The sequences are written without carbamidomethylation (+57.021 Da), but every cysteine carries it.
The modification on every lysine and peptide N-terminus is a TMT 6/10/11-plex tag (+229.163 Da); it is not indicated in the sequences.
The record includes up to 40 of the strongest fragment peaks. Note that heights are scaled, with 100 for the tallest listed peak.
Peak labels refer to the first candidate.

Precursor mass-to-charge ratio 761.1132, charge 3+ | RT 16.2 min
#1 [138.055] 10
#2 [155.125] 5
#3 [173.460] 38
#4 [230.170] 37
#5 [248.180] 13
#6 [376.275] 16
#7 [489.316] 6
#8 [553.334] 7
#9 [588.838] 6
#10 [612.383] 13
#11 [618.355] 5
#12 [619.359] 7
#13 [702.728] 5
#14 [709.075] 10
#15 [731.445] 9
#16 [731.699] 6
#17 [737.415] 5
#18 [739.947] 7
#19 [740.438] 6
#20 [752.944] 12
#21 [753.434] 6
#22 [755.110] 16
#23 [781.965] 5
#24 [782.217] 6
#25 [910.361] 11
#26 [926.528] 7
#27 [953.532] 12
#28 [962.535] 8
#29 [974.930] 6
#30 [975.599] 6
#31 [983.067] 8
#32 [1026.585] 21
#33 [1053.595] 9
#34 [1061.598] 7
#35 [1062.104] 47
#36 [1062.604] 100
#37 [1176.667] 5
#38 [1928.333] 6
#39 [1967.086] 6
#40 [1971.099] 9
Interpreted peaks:
376.275 y1
619.359 y3
553.334 y5²⁺
926.528 y9²⁺
983.067 y10²⁺
1176.667 b6
588.838 b6²⁺
953.532 b10²⁺
755.110 precursor-H2O³⁺
230.170 tag ion
Sequence: SIMKEEEKNEK (0.99)
Formula: C88[13C]16H177N19[15N]4O30S; Cleavages seen: 5 of 10; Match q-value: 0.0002; From protein: Coiled-coil domain-containing protein 40 (CCDC40, Q4G0X9); Protein positions: 540-550; Species: Homo sapiens; Measured neutral mass: 2280.318 Da; Residues whose order the peaks leave open: M3-E6, E7-K8, N9-E10

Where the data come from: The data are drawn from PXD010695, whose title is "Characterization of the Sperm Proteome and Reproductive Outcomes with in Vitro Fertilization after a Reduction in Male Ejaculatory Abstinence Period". The sample comes from Homo sapiens. Sperm proteins digested with trypsin; label-free LC-MS/MS proteomics and analysis of lysine modifications (trimethyl, butyryl, propionyl, malonyl). Sample details: material: sperm from semen; clinical group: normal. Peptides were generated by digestion with trypsin. Acquisition: HCD on Orbitrap Fusion.